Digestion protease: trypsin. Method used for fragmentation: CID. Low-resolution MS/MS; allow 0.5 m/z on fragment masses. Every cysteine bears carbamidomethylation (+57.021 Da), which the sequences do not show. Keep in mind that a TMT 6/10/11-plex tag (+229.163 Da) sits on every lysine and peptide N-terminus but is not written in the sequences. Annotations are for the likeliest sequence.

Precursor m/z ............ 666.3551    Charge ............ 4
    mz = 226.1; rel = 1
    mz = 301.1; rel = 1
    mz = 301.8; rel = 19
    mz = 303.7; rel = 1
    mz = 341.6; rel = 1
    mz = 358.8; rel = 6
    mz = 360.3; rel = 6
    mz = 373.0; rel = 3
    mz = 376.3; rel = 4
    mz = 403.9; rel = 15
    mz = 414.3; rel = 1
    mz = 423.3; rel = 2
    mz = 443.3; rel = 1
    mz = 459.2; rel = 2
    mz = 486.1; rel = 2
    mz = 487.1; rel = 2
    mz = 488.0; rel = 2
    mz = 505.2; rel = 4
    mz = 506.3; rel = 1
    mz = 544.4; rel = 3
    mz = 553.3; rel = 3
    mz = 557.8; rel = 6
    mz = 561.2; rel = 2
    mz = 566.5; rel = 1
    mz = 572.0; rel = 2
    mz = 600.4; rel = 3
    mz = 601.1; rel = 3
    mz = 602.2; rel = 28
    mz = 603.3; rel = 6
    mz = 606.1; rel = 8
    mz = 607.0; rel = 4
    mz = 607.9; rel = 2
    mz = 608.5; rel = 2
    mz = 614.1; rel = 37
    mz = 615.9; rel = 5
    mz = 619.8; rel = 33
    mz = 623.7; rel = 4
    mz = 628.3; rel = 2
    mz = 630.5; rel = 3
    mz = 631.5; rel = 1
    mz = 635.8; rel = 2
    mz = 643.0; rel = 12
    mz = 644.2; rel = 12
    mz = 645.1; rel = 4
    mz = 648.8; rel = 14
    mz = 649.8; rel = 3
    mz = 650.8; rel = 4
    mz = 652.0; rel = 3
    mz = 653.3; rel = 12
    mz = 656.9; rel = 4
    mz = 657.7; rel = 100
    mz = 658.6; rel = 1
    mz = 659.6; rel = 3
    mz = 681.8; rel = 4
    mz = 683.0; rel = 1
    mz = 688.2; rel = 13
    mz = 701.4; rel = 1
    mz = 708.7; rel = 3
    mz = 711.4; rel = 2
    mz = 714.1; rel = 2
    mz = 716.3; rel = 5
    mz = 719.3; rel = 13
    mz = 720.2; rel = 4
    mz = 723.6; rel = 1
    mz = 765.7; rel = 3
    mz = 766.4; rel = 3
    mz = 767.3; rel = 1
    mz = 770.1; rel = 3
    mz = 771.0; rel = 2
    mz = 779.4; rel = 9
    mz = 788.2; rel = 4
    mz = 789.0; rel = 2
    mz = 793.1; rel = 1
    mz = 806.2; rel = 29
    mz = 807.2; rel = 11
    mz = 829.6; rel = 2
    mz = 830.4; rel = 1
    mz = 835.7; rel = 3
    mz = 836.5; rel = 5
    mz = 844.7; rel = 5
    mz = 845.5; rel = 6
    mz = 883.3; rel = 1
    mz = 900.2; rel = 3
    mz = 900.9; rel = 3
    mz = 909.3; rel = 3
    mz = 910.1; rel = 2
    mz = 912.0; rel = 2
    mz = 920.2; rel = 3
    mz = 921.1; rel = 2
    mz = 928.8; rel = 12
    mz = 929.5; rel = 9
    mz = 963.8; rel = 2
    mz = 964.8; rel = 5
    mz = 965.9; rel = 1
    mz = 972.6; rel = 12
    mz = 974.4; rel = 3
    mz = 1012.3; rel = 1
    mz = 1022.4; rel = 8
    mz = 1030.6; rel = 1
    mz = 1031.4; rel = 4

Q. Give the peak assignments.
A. 806.2 -> b5; 602.2 -> y3; 301.8 -> y3++; 403.9 -> b5++; 719.3 -> b4; 688.2 -> b10++; 928.8 -> y14++; 644.2 -> y9++; 972.6 -> y15++; 807.2 -> b5 isotope; 779.4 -> b12-H2O++; 1022.4 -> b16-H2O++ or b16-NH3++; 606.1 -> b3; 603.3 -> y3 isotope; 716.3 -> y4; 607.0 -> b3 isotope; 376.3 -> y1; 720.2 -> b4 isotope; 505.2 -> y2; 974.4 -> y6; 765.7 -> y11++; 459.2 -> b2; 506.3 -> y2 isotope

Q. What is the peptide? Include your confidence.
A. TQFLSPTQNESLLEENPEK
Certainty: 0.99

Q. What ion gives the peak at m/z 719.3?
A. m/z 719.3 = b4; the first 4 residues (TQFL), charge 1+.

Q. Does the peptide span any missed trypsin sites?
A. Zero.

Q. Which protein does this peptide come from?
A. AP-3 complex subunit beta-2 (Ap3b2, Q9JME5), residues 249 to 267.